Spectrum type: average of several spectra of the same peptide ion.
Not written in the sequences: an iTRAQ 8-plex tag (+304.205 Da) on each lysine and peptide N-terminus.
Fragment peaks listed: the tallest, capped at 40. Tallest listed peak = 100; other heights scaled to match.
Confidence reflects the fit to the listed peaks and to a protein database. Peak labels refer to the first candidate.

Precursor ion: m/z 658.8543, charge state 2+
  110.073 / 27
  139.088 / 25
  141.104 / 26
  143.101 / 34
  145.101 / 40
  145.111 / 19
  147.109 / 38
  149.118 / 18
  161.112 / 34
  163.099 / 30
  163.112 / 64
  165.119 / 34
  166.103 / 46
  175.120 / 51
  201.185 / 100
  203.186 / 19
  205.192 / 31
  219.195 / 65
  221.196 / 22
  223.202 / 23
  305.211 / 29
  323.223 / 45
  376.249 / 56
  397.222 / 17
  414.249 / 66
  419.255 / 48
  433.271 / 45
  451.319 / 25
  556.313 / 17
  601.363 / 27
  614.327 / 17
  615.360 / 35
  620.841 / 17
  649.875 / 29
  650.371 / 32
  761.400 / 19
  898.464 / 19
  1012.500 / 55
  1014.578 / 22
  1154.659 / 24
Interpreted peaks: 110.073: H immonium; 175.120: y1; 305.211: cleaved tag; 397.222: y4-NH3; 414.249: y4; 419.255: b1; 556.313: b2; 614.327: y6; 761.400: y7; 898.464: y8
Top candidate: NHFAEPAAR [99%]
PTMs: only the fixed ones
Cleavages seen: 5 of 8
Taxon: Escherichia coli
Order taken from the database: A4-E5, P6-A8

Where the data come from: The origin of the sample is Escherichia coli. The technique used to fragment the peptides was HCD.